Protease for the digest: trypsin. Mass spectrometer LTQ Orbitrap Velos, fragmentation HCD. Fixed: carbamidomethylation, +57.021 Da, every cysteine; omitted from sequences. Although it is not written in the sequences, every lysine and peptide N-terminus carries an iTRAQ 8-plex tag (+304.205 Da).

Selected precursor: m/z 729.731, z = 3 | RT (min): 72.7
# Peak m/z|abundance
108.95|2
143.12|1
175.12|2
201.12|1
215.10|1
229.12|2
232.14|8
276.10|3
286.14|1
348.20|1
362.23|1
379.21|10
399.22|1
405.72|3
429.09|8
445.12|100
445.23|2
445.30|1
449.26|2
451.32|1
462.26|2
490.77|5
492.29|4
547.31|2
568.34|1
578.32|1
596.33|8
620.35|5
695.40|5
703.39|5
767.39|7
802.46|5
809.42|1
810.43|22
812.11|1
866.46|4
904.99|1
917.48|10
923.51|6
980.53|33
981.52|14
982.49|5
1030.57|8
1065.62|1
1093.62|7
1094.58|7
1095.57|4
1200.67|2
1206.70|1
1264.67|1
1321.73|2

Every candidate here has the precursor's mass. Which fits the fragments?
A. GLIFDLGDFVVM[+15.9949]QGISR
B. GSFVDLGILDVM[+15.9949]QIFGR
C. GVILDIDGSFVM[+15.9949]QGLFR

Option B, GSFVDLGILDVM[+15.9949]QIFGR. Matching the b and y ions to the spectrum gives 2 for A, 19 for B and 8 for C.

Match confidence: very strong, 99%
Assigned peaks: 980.53: b_7, 810.43: b_5, 981.52: b_7 iso1, 917.48: y_8-CH4SO, 379.21: y_3, 232.14: y_2, 596.33: b_3, 1030.57: y_9-CH4SO, 1093.62: b_8, 1094.58: y_9, 767.39: y_6, 923.51: b_6, 695.40: b_4, 620.35: y_5, 703.39: y_6-CH4SO, 802.46: y_7-CH4SO, 1095.57: y_9 iso1, 492.29: y_4, 866.46: y_7, 276.10: M[+15.9949]Q internal, 449.26: b_2, 175.12: y_1, 1321.73: b_10, 229.12: DL internal, 1200.67: y_11-CH4SO, 1206.70: b_9, 578.32: b_3-H2O, 362.23: b_1, 399.22: DLGI internal, 1264.67: y_11, 215.10: VD internal, 201.12: DL-CO internal, 286.14: DLG internal, 568.34: a_3, 1065.62: a_8